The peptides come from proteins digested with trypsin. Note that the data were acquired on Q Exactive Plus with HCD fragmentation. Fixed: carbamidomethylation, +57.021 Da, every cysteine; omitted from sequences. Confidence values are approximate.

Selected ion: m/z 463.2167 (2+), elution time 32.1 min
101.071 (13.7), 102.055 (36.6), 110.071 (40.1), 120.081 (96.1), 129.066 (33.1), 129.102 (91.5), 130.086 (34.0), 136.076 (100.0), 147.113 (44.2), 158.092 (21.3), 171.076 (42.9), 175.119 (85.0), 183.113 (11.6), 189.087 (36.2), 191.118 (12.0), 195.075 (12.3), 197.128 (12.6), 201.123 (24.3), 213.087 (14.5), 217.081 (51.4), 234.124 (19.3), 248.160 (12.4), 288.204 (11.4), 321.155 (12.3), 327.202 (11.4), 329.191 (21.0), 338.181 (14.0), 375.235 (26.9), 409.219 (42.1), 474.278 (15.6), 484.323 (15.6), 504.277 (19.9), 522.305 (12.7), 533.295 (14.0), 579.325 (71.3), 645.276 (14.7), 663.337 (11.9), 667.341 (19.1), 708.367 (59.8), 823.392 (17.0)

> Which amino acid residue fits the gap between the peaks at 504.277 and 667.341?
Gap: 163.064 | Match: tyrosine (Y) | Residue mass: 163.063

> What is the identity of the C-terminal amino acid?
R = arginine.

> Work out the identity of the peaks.
102.055 (a1); 136.076 (immonium Y); 158.092 (y1-NH3); 175.119 (y1); 288.204 (y2); 375.235 (y3); 504.277 (y4); 667.341 (y5)

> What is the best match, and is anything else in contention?
- EEYESLR, secure, 99%

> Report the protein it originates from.
E3 ubiquitin-protein ligase RNF169 (RNF169, Q8NCN4), residues 185 to 191.

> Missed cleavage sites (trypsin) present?
None were missed.